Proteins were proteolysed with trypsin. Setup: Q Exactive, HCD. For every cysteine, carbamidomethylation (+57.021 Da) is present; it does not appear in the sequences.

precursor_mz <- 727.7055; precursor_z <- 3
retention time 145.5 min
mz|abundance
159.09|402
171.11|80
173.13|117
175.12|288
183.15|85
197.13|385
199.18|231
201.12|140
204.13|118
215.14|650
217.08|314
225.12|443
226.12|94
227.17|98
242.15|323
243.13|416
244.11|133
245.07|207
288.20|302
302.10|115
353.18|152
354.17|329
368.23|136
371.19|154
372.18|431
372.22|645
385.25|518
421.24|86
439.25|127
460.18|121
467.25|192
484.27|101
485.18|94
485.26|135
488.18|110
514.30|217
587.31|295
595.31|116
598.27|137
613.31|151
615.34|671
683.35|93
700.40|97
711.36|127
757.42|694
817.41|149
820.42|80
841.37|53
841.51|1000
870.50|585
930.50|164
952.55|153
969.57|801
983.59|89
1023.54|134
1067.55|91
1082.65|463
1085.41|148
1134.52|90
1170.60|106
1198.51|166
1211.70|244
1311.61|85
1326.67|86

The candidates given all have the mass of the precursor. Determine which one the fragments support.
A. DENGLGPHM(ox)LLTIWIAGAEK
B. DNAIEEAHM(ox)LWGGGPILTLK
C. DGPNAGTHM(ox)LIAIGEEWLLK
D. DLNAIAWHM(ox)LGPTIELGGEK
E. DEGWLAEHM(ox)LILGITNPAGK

E: DEGWLAEHM(ox)LILGITNPAGK. Matched b and y fragment ions: 1 for A, 0 for B, 0 for C, 0 for D and 13 for E.

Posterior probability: 99%
Peak assignments:
159.09	immonium W
204.13	y2
217.08	a2
226.12	internal PAG
245.07	b2
302.10	b3
372.22	y4
460.18	a4
485.18	internal AEHM(ox)
488.18	b4
587.31	y6
700.40	y7
757.42	y8
870.50	y9
983.59	y10
1085.41	b9
1134.52	b10-CH4SO
1198.51	b10
1311.61	b11